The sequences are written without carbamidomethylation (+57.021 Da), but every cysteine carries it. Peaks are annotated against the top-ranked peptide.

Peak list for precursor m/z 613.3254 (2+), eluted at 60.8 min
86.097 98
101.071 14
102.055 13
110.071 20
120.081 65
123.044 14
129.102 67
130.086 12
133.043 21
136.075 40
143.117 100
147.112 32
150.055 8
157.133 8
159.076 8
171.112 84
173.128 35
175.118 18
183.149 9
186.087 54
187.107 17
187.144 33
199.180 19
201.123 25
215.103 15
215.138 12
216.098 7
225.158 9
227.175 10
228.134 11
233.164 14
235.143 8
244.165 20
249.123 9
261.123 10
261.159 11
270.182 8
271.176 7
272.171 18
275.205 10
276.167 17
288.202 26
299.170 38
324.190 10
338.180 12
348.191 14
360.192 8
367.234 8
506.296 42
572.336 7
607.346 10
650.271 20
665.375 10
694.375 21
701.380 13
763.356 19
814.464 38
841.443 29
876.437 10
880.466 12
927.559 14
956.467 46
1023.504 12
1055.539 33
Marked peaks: 147.112: y1, 506.296: y4, 607.346: y5, 694.375: y6, 841.443: y7, 956.467: y8, 1055.539: y9, 171.112: b2, 270.182: b3, 129.102: y1-H2O, 130.086: y1-NH3, 143.117: a2, 360.192: PYV internal, 120.081: Imm-F, 136.075: Imm-Y
Call: AVVDFSTPYVK
Certainty: 0.99
Chemical formula: C58H88N12O17
Matched intensity: 41%
Bonds covered: 7 of 10
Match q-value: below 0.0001
Species: Nasonia vitripennis
Order not fixed by the main ion series: A1-V2, P8-V10
Apparently also in the isolation window: TVFLIGDSDTR [z=2] - 175.118: y1, 201.123: b2, 276.167: y2, 348.191: b3, 650.271: y6, 763.356: y7, 876.437: y8, 1023.504: y9

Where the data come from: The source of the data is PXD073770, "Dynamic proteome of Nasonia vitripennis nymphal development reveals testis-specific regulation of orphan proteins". This one is from Nasonia vitripennis. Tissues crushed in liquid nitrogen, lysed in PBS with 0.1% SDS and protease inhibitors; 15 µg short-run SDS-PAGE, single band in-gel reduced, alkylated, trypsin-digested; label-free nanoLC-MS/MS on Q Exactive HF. The digestion used trypsin. Spectra were acquired on Q Exactive HF.